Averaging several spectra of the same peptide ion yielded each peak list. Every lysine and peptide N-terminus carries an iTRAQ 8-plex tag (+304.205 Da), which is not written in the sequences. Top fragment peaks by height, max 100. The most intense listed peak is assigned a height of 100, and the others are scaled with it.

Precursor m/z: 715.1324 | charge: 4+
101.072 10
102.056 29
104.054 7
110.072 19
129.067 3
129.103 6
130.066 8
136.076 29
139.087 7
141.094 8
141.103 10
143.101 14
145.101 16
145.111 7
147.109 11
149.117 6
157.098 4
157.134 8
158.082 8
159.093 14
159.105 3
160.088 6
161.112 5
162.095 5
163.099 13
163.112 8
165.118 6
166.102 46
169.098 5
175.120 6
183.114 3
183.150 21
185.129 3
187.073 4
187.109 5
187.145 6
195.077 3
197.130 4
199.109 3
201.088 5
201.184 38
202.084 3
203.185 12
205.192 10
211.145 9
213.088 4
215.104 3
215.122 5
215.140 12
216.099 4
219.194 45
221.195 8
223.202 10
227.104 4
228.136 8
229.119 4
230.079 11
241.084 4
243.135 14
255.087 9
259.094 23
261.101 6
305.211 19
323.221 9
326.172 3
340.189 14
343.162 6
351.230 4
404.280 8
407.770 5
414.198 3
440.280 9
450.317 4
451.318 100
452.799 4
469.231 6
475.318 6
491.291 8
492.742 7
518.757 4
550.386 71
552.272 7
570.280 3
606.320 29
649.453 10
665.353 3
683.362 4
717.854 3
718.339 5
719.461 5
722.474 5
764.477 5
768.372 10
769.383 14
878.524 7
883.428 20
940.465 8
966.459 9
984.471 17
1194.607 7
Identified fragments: 451.318 (y1+ +K), 550.386 (y2+ +V), 649.453 (y3+ +V), 764.477 (y4+ +D), 878.524 (y5+ +N), 491.291 (b1+ +W), 606.320 (b2+ +D), 769.383 (b3+ +Y), 883.428 (b4+ +N), 984.471 (b5+ +T), 1194.607 (b7+ +PI), 966.459 (b5-H2O+), 340.189 (internal PIE), 343.162 (internal LND), 414.198 (internal ALND), 469.231 (internal PIEE), 570.280 (internal PIEET), 683.362 (internal PIEETL), 102.056 (immonium E), 136.076 (immonium Y), 159.093 (immonium W), 305.211 (tag ion)
First choice: WDYNTPIEETLEALNDVVK
Confidence: 99%
Chemical formula: C115[13C]14H201N29[15N]2O41
Theoretical neutral mass: 2856.5007 Da
Cleavages seen: 11 of 18
From protein: 1-deoxyxylulose-5-phosphate synthase YajO (yajO, P77735)
Residues: 129-147
Residues the ladder does not order: P6-I7, E8-L14

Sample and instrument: The biological material was derived from Escherichia coli. The technique used to fragment the peptides was HCD.